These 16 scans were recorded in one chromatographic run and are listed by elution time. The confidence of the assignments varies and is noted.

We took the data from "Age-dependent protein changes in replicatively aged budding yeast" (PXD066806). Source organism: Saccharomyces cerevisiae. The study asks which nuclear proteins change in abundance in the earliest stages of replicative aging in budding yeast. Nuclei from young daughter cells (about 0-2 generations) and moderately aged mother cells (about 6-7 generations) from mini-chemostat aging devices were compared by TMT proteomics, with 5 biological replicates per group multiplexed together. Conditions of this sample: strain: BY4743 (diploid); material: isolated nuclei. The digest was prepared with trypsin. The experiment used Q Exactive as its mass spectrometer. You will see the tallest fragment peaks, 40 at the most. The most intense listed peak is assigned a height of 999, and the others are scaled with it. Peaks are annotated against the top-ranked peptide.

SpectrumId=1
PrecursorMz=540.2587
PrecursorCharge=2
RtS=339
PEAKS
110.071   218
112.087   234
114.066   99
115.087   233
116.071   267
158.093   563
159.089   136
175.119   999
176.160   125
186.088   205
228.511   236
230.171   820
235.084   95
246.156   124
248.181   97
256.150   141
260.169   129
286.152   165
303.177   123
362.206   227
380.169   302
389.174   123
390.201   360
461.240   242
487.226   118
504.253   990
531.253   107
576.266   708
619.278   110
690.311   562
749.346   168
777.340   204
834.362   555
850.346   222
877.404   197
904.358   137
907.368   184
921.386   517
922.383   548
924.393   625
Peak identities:
mz,ion
112.087,imm(R-NH3)
158.093,y1-NH3
175.119,y1
246.156,y2
531.253,precursor-H2O++
834.362,b6
Rank 1: [Acetyl]-M[Oxidation]LC[Carbamidomethyl]RNTAR
Certainty: 0.50

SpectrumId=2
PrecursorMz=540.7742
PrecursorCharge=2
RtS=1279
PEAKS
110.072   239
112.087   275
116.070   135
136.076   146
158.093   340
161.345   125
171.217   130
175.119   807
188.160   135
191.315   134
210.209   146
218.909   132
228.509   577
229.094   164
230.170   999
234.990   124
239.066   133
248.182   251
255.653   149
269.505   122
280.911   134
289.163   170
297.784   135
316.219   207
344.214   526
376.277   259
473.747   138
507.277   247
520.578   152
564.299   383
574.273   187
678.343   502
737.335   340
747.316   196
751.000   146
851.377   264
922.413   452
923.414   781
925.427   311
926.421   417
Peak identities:
mz,ion
112.087,imm(R-NH3)
136.076,imm(Y)
158.093,y1-NH3
175.119,y1
230.170,cleaved tag
289.163,y2
316.219,a1
344.214,b1
507.277,b2
564.299,b3
574.273,y5
678.343,b4
737.335,y6
Rank 1: [TMT6plex]-NYGNNNR
Certainty: 0.85
Bonds covered: 6 of 6; Order not fixed by the main ion series: none

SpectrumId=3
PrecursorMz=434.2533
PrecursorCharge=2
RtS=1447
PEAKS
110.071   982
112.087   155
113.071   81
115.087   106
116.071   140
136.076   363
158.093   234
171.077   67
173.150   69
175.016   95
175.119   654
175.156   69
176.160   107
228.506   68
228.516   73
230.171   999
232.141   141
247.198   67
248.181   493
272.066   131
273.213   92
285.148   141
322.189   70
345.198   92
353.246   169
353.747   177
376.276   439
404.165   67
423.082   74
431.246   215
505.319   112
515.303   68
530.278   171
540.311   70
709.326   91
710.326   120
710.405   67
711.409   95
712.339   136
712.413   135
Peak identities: no assignments
Rank 1: no confident match

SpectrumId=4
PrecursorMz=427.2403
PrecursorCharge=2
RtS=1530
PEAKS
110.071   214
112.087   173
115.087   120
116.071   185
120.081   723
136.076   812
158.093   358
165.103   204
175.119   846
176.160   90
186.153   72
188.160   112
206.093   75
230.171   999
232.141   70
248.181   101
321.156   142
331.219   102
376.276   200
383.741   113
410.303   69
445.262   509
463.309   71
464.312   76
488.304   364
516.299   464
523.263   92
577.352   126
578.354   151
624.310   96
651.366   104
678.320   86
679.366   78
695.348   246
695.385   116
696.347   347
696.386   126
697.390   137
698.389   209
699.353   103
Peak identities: no assignments
Rank 1: no reliable match

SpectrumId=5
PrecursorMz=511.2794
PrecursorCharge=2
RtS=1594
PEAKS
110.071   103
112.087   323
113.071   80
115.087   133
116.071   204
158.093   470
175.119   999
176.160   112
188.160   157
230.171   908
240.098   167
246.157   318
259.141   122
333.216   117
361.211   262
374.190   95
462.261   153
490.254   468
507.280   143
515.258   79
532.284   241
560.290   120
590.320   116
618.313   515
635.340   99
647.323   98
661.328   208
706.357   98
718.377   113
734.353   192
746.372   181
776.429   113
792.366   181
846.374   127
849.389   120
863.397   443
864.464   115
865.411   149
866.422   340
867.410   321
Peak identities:
mz,ion
112.087,imm(R-NH3)
158.093,y1-NH3
175.119,y1
230.171,cleaved tag
560.290,b3
647.323,b4
706.357,a5
734.353,b5
Rank 1: [TMT6plex]-SNESSIR
Certainty: 0.75

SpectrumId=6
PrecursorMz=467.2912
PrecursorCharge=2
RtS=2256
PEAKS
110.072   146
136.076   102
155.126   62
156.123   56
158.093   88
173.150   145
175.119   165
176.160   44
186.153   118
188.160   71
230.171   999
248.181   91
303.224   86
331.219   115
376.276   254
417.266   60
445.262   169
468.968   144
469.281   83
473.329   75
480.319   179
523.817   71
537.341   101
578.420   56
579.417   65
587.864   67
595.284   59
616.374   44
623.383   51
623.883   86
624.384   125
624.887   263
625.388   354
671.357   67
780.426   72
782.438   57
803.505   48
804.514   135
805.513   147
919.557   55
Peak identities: no assignments
Rank 1: no confident match

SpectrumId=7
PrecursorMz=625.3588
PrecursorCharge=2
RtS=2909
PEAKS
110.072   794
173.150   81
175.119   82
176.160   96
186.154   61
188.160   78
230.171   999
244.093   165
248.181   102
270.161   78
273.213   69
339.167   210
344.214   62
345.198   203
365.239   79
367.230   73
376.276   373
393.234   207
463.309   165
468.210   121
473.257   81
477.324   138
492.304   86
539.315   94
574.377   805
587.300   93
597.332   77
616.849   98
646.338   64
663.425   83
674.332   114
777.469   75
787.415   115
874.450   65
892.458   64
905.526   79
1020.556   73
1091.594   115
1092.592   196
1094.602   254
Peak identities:
mz,ion
230.171,cleaved tag
345.198,b1
376.276,y1
463.309,y2
473.257,b2
587.300,b3
616.849,precursor-NH3++
646.338,a4
663.425,y4
674.332,b4
777.469,y5
787.415,b5
874.450,b6
905.526,y6
Rank 1: [TMT6plex]-DQNSLSK[TMT6plex]
Certainty: 0.90
Bonds covered: 6 of 6; Order not fixed by the main ion series: none

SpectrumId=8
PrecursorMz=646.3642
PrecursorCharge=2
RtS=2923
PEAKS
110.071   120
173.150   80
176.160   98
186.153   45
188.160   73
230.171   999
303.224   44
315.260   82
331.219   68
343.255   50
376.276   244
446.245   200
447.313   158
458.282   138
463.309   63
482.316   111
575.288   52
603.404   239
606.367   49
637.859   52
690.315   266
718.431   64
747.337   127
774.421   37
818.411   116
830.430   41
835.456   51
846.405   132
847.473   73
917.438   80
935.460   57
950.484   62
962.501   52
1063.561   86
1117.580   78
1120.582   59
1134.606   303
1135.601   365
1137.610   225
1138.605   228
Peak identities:
mz,ion
230.171,cleaved tag
303.224,a1
331.219,b1
376.276,y1
446.245,b2
447.313,y2
575.288,b3
603.404,y4
637.859,precursor-NH3++
Rank 1: [TMT6plex]-TDENGVAK[TMT6plex]
Certainty: 0.85
Bonds covered: 6 of 7; Order not fixed by the main ion series: G5-V6

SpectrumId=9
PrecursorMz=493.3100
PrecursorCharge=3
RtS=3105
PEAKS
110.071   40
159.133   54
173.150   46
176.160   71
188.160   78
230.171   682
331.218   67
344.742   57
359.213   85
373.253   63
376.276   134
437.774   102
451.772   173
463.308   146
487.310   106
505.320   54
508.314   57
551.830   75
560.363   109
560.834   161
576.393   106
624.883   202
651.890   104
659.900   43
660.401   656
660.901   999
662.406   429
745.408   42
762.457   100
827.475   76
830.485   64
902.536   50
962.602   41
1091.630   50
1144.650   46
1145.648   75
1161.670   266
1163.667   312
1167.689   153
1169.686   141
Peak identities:
mz,ion
230.171,cleaved tag
331.218,a1
359.213,b1
376.276,y1
451.772,b4++
463.308,y2
487.310,precursor-H2O+++
508.314,b5++
551.830,b6++
560.363,y6++
576.393,y3
762.457,y5
902.536,b4
Rank 1: [TMT6plex]-EK[TMT6plex]GELSK[TMT6plex]
Certainty: 0.85
Bonds covered: 5 of 6; Order not fixed by the main ion series: G3-E4

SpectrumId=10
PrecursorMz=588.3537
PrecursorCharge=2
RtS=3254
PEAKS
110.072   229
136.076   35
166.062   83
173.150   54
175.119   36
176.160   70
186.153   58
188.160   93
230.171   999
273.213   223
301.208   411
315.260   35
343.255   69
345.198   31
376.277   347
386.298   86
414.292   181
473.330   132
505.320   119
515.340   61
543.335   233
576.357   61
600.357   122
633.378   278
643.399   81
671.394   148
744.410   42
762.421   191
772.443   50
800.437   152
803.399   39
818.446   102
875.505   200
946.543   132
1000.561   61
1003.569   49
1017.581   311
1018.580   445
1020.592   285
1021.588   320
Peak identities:
mz,ion
230.171,cleaved tag
273.213,a1
301.208,b1
376.277,y1
386.298,a2
414.292,b2
505.320,y2
515.340,a3
543.335,b3
576.357,y3
600.357,b4
633.378,y4
643.399,a5
671.394,b5
744.410,y5-H2O
762.421,y5
772.443,a6
800.437,b6
875.505,y6
Rank 1: [TMT6plex]-ALEGAEK[TMT6plex]
Certainty: 0.90
Bonds covered: 6 of 6; Order not fixed by the main ion series: none

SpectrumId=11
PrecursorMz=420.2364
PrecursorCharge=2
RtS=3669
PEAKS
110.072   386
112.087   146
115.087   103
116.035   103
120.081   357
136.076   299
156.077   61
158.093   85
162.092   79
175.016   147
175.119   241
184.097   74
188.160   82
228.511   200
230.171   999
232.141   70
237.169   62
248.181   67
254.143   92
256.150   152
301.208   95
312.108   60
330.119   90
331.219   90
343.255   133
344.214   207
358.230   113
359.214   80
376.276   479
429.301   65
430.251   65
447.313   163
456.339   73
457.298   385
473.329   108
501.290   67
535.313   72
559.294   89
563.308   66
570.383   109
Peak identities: no assignments
Rank 1: not identified

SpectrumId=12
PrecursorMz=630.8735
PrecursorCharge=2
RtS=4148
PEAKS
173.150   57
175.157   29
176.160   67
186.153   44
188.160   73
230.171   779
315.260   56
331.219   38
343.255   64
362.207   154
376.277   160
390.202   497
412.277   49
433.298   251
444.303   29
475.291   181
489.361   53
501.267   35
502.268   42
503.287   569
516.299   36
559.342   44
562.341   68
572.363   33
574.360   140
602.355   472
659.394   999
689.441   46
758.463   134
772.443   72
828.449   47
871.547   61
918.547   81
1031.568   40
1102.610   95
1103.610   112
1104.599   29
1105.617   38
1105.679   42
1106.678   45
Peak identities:
mz,ion
230.171,cleaved tag
362.207,a1
376.277,y1
390.202,b1
433.298,y2
475.291,a2
503.287,b2
562.341,y3
574.360,a3
602.355,b3
659.394,y4
758.463,y5
828.449,b5
871.547,y6
Rank 1: [TMT6plex]-C[Carbamidomethyl]LVPEGK[TMT6plex]
Certainty: 0.90
Bonds covered: 6 of 6; Order not fixed by the main ion series: none

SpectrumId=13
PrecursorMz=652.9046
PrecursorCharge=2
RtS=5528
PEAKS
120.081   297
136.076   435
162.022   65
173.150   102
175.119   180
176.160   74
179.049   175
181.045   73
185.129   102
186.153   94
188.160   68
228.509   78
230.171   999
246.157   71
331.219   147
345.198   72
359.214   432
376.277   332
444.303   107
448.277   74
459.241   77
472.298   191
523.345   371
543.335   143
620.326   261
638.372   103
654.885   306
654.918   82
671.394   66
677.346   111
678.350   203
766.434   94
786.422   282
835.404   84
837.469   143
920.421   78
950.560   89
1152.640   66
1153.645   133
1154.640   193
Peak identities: no assignments
Rank 1: no confident match

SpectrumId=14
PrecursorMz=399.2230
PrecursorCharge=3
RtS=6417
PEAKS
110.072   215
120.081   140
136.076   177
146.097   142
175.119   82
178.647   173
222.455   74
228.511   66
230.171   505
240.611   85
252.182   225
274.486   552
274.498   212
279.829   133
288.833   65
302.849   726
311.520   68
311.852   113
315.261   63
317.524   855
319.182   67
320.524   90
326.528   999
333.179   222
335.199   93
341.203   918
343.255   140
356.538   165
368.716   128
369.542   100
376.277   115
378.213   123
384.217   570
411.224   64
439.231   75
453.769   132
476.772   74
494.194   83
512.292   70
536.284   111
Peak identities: no assignments
Rank 1: no reliable match

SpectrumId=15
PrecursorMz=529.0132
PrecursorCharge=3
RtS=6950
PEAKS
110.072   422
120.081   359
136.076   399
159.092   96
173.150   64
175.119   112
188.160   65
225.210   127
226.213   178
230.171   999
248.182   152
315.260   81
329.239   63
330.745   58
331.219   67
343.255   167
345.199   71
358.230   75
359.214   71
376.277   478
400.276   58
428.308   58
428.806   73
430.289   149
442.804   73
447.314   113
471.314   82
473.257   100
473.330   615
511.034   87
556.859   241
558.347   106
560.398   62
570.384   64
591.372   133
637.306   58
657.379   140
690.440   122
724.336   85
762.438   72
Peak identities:
mz,ion
230.171,cleaved tag
331.219,b1
376.277,y1
442.804,b4++
473.330,y2
556.859,b6++
Rank 1: [TMT6plex]-TK[TMT6plex]PVLDPK[TMT6plex]
Certainty: 0.60

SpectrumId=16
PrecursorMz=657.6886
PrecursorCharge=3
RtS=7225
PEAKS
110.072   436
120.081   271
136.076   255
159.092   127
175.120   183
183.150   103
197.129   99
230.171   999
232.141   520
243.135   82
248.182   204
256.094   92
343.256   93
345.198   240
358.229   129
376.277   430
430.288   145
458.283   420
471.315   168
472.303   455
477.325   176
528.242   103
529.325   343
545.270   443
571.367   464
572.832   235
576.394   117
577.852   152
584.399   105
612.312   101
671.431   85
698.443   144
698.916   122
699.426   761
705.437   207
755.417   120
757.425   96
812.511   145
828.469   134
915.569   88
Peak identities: no assignments
Rank 1: no peptide assigned